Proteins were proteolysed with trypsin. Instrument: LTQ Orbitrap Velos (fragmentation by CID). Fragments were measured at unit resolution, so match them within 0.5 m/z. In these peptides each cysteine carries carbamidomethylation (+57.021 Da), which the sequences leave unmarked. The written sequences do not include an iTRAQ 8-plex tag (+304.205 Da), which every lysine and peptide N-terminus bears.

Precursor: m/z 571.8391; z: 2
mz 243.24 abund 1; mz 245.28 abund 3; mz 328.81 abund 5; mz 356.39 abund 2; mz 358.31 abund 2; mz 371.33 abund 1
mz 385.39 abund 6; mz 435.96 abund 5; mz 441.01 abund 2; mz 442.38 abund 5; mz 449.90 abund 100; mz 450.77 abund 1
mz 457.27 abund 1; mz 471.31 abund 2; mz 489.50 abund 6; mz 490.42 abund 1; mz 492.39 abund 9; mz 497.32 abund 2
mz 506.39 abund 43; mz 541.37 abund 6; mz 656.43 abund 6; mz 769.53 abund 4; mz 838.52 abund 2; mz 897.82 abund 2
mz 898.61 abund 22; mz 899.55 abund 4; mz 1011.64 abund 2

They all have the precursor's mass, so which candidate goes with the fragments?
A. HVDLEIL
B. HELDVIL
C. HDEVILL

Select A (HVDLEIL).

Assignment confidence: 0.99
Assigned peaks: 245.28 y2; 442.38 b1; 541.37 b2; 656.43 b3; 769.53 b4; 385.39 b4++; 898.61 b5; 449.90 b5++; 1011.64 b6; 506.39 b6++; 356.39 y3-H2O; 899.55 b5 M+1